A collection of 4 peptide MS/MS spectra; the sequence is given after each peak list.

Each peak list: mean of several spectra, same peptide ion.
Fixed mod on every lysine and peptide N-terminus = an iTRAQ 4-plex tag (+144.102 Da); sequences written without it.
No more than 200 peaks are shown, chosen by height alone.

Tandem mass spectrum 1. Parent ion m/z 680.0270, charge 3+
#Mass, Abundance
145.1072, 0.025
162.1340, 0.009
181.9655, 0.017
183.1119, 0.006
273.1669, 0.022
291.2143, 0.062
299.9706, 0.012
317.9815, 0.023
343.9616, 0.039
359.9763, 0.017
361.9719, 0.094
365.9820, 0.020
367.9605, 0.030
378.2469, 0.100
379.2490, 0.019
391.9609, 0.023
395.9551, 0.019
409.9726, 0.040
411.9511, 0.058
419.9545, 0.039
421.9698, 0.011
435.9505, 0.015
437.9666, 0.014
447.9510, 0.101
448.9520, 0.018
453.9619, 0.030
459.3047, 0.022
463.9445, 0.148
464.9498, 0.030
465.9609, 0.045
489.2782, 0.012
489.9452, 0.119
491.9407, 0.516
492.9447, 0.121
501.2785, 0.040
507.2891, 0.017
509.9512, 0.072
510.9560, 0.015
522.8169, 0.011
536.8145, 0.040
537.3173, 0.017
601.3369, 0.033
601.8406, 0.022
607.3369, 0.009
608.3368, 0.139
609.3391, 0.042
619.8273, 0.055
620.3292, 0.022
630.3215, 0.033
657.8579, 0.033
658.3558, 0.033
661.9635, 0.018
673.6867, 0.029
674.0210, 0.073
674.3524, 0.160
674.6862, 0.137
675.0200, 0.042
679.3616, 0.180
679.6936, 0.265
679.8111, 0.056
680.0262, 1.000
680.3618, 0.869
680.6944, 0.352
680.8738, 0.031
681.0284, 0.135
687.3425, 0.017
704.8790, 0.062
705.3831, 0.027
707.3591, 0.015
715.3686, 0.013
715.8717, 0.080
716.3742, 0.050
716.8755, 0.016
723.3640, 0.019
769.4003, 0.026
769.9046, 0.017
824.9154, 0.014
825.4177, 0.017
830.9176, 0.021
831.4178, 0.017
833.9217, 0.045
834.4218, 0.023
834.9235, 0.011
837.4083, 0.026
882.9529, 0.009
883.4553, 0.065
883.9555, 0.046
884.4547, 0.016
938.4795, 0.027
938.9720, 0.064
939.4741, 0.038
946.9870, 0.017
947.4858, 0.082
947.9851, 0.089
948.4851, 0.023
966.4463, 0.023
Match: QVEEGIKENDTESK
Match confidence: high
PTMs: only the fixed ones
Elemental formula: C77[13C]9H144N21[15N]3O32
Fragment ions: y1 +K = 291.2143 | y2 +S = 378.2469 | y3 +E = 507.2891 | y4 +T = 608.3368 | y5 +D = 723.3640 | y6 +N = 837.4083 | y7 +E = 966.4463 | y8^2 +K = 619.8273 | y10^2 +GI = 704.8790 | y11^2 +E = 769.4003 | y12^2 +E = 833.9217 | y13^2 +V = 883.4553 | b1 +Q = 273.1669 | b3 +VE = 501.2785 | b4 +E = 630.3215 | b5 +G = 687.3425 | b7^2 +IK = 536.8145 | b8^2 +E = 601.3369 | b10^2 +ND = 715.8717 | b12^2 +TE = 830.9176 | y3-18 = 489.2782 | y12-18^2 = 824.9154 | b10-17^2 = 707.3591 | precursor-18^3 = 674.0210 | precursor-17^3 = 674.3524 | precursor^3 = 680.0262 | tag ion = 145.1072 | y2 isotope = 379.2490 | b7^2 isotope = 537.3173 | b8^2 isotope = 601.8406 | y4 isotope = 609.3391 | y8^2 isotope = 620.3292 | precursor-17^3 isotope = 674.6862 | precursor-17^3 2nd isotope = 675.0200 | precursor^3 isotope = 680.3618 | precursor^3 2nd isotope = 680.6944 | precursor^3 3rd isotope = 681.0284 | y10^2 isotope = 705.3831 | b10^2 isotope = 716.3742 | b10^2 2nd isotope = 716.8755 | y11^2 isotope = 769.9046 | y12-18^2 isotope = 825.4177 | b12^2 isotope = 831.4178 | y12^2 isotope = 834.4218 | y12^2 2nd isotope = 834.9235 | y13^2 isotope = 883.9555 | y13^2 2nd isotope = 884.4547

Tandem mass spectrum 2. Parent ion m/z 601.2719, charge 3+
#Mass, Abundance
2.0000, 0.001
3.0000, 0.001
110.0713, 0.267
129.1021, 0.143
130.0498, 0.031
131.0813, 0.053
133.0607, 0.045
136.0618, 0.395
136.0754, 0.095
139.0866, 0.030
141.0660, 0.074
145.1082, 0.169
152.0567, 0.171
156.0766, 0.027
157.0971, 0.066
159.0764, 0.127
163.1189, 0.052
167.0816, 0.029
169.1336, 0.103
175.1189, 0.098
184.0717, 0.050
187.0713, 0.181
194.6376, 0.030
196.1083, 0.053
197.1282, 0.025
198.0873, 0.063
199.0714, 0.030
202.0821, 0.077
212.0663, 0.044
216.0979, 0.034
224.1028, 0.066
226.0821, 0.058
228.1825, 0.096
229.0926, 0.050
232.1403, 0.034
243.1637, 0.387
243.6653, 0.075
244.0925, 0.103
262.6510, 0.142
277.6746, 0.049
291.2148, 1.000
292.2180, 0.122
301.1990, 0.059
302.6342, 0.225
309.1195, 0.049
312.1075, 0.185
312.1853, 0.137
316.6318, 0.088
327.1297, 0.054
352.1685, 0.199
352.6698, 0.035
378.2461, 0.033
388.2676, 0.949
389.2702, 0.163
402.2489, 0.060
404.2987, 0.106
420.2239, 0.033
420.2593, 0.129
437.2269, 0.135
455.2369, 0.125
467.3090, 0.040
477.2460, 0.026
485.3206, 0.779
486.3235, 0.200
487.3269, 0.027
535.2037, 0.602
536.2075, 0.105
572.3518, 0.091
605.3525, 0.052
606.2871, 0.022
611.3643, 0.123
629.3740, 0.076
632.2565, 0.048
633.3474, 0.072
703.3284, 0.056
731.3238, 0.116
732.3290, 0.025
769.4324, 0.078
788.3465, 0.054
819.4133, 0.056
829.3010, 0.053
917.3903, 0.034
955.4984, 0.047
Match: S[Phospho]PGS[Phospho]PVGEGTGSPPK
Match confidence: high
PTMs: phosphorylation on S1 and phosphorylation on S4
Elemental formula: C65[13C]6H118N18[15N]2O30P2
Fragment ions: y1 +K = 291.2148 | y2 +P = 388.2676 | y2^2 = 194.6376 | y3 +P = 485.3206 | y3^2 = 243.1637 | y4 +S = 572.3518 | y5 +G = 629.3740 | b1 +S[Phospho] = 312.1075 | b6 = 829.3010 | y3-18 = 467.3090 | y4-18^2 = 277.6746 | y5-18 = 611.3643 | y7-18 = 769.4324 | y9-18 = 955.4984 | b4-98 = 535.2037 | b5-98 = 632.2565 | b6-98 = 731.3238 | b7-98 = 788.3465 | b8-98 = 917.3903 | internal VG-28 = 129.1021 | internal GT-28 = 131.0813 | internal GT-18 = 141.0660 | internal VG = 157.0971 | internal GT = 159.0764 | internal PV-28 = 169.1336 | internal GE = 187.0713 | internal PV = 197.1282 | internal GTG-18 = 198.0873 | internal GTG = 216.0979 | internal GEG-18 = 226.0821 | internal GEG = 244.0925 | tag ion = 145.1082 | y3^2 isotope = 243.6653 | y1 isotope = 292.2180 | y2 isotope = 389.2702 | y3 isotope = 486.3235 | y3 2nd isotope = 487.3269 | b4-98 isotope = 536.2075 | b6-98 isotope = 732.3290

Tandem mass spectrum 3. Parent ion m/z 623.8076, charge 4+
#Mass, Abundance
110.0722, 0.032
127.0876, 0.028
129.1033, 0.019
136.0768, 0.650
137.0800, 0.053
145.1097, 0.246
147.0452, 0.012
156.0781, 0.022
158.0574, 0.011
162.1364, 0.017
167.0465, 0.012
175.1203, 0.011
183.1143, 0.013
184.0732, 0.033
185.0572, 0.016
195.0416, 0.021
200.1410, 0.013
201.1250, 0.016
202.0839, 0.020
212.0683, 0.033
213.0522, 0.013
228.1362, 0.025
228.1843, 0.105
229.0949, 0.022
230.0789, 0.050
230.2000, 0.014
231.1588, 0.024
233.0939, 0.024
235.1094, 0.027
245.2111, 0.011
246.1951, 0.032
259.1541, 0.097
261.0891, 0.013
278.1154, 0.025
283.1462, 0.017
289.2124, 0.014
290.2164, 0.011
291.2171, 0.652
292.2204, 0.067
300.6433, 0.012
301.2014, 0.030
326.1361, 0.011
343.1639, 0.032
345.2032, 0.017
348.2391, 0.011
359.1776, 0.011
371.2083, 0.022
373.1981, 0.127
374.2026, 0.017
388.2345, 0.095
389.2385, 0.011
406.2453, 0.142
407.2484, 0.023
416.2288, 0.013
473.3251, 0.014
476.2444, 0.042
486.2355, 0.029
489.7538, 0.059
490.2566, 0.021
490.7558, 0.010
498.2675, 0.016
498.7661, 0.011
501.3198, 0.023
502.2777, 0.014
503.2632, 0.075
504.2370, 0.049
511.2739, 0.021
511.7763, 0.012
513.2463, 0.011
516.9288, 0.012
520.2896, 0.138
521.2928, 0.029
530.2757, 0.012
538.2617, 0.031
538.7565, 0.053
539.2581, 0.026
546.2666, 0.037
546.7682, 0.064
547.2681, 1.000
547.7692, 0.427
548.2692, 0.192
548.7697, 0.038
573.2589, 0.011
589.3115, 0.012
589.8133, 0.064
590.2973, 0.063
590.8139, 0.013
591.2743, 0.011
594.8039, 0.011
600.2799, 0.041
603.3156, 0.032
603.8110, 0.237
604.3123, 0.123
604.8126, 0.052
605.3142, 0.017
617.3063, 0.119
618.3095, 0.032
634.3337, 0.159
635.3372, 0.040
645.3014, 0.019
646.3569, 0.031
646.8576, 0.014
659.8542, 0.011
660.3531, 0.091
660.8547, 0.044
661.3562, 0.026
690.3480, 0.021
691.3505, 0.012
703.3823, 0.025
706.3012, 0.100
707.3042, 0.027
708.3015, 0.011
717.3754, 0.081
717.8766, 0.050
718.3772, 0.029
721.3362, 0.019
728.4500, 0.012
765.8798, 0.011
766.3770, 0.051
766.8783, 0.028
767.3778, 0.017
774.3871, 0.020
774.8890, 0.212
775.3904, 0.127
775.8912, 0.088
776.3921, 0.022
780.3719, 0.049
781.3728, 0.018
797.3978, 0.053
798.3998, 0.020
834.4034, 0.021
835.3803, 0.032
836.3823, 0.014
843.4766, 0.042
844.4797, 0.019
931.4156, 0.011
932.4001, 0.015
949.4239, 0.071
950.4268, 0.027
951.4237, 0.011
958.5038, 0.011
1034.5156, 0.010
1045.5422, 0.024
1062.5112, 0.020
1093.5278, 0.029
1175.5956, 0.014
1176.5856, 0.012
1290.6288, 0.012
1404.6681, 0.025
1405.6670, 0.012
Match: NNMSDKDILNDFYNNDK
Match confidence: high
PTMs: only the fixed ones
Elemental formula: C98[13C]9H166N27[15N]3O36S
Fragment ions: y1 +K = 291.2171 | y2 +D = 406.2453 | y3 +N = 520.2896 | y4 +N = 634.3337 | y5 +Y = 797.3978 | b1 +N = 259.1541 | b2 +N = 373.1981 | b3 +M = 504.2370 | b4 +S = 591.2743 | b5 +D = 706.3012 | b6^2 +K = 489.7538 | b7 +D = 1093.5278 | b7^2 = 547.2681 | b8^2 +I = 603.8110 | b9^2 +L = 660.3531 | b10^2 +N = 717.3754 | b11^2 +D = 774.8890 | y2-18 = 388.2345 | y3-18 = 502.2777 | y3-17 = 503.2632 | y4-17 = 617.3063 | y5-17 = 780.3719 | b4-18 = 573.2589 | b7-18^2 = 538.2617 | b7-17^2 = 538.7565 | b8-18^2 = 594.8039 | b11-18^2 = 765.8798 | b11-17^2 = 766.3770 | a1 = 231.1588 | a2 = 345.2032 | a3 = 476.2444 | internal LN-28 = 200.1410 | internal ND-28 = 202.0839 | internal LN = 228.1362 | internal NN = 229.0949 | internal ND = 230.0789 | internal YN = 278.1154 | internal LND = 343.1639 | internal KDI = 501.3198 | internal SDKD = 590.2973 | Y immonium = 136.0768 | tag ion = 145.1097 | Y immonium isotope = 137.0800 | y1 isotope = 292.2204 | b2 isotope = 374.2026 | y2-18 isotope = 389.2385 | y2 isotope = 407.2484 | b6^2 isotope = 490.2566 | b6^2 2nd isotope = 490.7558 | y3 isotope = 521.2928 | b7-17^2 isotope = 539.2581 | b7^2 isotope = 547.7692 | b7^2 2nd isotope = 548.2692 | b7^2 3rd isotope = 548.7697 | b8^2 isotope = 604.3123 | b8^2 2nd isotope = 604.8126 | b8^2 3rd isotope = 605.3142 | y4-17 isotope = 618.3095 | y4 isotope = 635.3372 | b9^2 isotope = 660.8547 | b9^2 2nd isotope = 661.3562 | b5 isotope = 707.3042 | b5 2nd isotope = 708.3015 | b10^2 isotope = 717.8766 | b10^2 2nd isotope = 718.3772 | b11-17^2 isotope = 766.8783 | b11-17^2 2nd isotope = 767.3778 | b11^2 isotope = 775.3904 | b11^2 2nd isotope = 775.8912 | b11^2 3rd isotope = 776.3921 | y5-17 isotope = 781.3728 | y5 isotope = 798.3998

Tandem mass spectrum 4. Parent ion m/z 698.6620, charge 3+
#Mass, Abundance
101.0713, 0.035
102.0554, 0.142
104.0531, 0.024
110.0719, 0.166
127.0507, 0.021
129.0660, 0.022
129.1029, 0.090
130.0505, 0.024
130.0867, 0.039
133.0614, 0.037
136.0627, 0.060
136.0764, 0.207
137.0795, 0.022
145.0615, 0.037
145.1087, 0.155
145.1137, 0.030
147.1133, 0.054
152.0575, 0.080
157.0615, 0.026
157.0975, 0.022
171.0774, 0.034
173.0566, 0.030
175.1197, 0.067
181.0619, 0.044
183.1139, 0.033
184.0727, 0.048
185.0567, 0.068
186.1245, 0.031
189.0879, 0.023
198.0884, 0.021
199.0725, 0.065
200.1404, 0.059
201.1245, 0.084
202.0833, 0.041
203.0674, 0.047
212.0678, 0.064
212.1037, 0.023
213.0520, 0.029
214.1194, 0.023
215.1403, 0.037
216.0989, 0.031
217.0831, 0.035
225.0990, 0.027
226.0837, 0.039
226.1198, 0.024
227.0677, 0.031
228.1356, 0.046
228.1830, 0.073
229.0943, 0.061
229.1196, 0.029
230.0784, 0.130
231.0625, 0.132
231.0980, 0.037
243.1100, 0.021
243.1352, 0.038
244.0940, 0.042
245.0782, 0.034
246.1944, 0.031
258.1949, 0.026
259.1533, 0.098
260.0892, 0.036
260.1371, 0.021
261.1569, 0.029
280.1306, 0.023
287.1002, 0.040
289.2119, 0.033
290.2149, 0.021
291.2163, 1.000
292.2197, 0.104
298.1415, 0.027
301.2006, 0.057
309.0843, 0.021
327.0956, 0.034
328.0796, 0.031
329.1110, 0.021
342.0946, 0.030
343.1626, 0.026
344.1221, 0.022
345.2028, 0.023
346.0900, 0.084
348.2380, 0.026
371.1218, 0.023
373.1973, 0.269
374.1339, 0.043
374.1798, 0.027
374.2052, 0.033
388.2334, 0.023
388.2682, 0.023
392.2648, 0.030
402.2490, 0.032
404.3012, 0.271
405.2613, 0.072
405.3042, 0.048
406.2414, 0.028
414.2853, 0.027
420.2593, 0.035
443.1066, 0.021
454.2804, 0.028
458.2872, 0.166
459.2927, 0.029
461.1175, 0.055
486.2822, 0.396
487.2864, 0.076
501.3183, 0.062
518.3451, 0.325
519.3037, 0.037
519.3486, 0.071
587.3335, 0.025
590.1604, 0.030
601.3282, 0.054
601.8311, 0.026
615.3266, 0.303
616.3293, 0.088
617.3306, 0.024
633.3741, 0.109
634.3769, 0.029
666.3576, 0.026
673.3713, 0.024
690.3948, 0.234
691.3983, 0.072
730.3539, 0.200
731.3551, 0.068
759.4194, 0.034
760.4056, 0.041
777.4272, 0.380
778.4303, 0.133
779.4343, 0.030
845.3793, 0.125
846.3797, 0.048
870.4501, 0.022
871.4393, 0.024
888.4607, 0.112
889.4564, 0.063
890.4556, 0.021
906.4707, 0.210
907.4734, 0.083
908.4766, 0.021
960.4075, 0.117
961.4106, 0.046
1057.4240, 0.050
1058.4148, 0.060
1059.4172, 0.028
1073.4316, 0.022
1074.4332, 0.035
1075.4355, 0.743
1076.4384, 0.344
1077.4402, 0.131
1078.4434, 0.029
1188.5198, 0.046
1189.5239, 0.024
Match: NNIEDDDDIESGDNIK
Match confidence: high
PTMs: only the fixed ones
Elemental formula: C79[13C]6H136N22[15N]2O37
Fragment ions: y1 +K = 291.2163 | y2 +I = 404.3012 | y3 +N = 518.3451 | y4 +D = 633.3741 | y5 +G = 690.3948 | y6 +S = 777.4272 | y7 +E = 906.4707 | b1 +N = 259.1533 | b2 +N = 373.1973 | b3 +I = 486.2822 | b4 +E = 615.3266 | b5 +D = 730.3539 | b6 +D = 845.3793 | b7 +D = 960.4075 | b8 +D = 1075.4355 | b9 +I = 1188.5198 | y3-17 = 501.3183 | y5-17 = 673.3713 | y6-18 = 759.4194 | y6-17 = 760.4056 | y7-18 = 888.4607 | b8-18 = 1057.4240 | b8-17 = 1058.4148 | a2 = 345.2028 | a3 = 458.2872 | a4 = 587.3335 | internal SG-18 = 127.0507 | internal SG = 145.0615 | internal GD = 173.0566 | internal ES-28 = 189.0879 | internal ES-18 = 199.0725 | internal NI-28 = 200.1404 | internal DI-28 = 201.1245 | internal DN-28 = 202.0833 | internal DD-28 = 203.0674 | internal IE-28 = 215.1403 | internal ES = 217.0831 | internal ED-18 = 227.0677 | internal NI = 228.1356 | internal DI = 229.1196 | internal DN = 230.0784 | internal DD = 231.0625 | internal IE = 243.1352 | internal ED = 245.0782 | internal SGD = 260.0892 | internal GDN = 287.1002 | internal DNI = 343.1626 | internal DDD = 346.0900 | internal SGDN = 374.1339 | internal DDDD = 461.1175 | E immonium = 102.0554 | tag ion = 145.1087 | y1 isotope = 292.2197 | b2 isotope = 374.2052 | y2 isotope = 405.3042 | a3 isotope = 459.2927 | b3 isotope = 487.2864 | y3 isotope = 519.3486 | b4 isotope = 616.3293 | b4 2nd isotope = 617.3306 | y4 isotope = 634.3769 | y5 isotope = 691.3983 | b5 isotope = 731.3551 | y6 isotope = 778.4303 | y6 2nd isotope = 779.4343 | b6 isotope = 846.3797 | y7-18 isotope = 889.4564 | y7-18 2nd isotope = 890.4556 | y7 isotope = 907.4734 | y7 2nd isotope = 908.4766 | b7 isotope = 961.4106 | b8-17 isotope = 1059.4172 | b8 isotope = 1076.4384 | b8 2nd isotope = 1077.4402 | b8 3rd isotope = 1078.4434 | b9 isotope = 1189.5239

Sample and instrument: In terms of species, the sample is from Plasmodium falciparum. Acquired with HCD fragmentation.